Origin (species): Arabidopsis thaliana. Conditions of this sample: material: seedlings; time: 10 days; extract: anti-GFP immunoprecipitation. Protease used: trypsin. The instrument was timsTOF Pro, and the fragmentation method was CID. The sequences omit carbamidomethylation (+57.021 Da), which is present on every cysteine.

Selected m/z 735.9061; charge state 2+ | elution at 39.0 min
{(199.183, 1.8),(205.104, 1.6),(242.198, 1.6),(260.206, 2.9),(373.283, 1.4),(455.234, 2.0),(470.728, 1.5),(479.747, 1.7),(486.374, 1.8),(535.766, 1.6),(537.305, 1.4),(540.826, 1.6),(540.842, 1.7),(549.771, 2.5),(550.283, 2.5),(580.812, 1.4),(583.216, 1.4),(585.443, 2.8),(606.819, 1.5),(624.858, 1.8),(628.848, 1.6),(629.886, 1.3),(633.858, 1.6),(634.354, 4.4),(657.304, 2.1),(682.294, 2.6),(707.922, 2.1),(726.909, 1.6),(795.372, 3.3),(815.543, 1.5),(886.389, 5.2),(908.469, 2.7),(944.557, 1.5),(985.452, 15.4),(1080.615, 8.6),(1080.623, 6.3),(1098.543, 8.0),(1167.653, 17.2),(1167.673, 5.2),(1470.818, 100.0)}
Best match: GFVSHENDVILLK
Confidence in the match: firm, 99%
Molecular formula: C67H107N17O20
Calculated mass: 1469.7878 Da
Mass error: +6.7 ppm
Intensity explained: 74%
Cleavages seen: 7 of 12
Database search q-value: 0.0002
Annotated peaks: precursor (1470.818); y10 (1167.653); b9 (985.452); y9 (1080.615); b10 (1098.543); b8 (886.389); y5 (585.443); b10++ (549.771); b6 (657.304); y4 (486.374); y11-H2O++ (624.858); precursor-H2O++ (726.909); y11++ (633.858); y3 (373.283)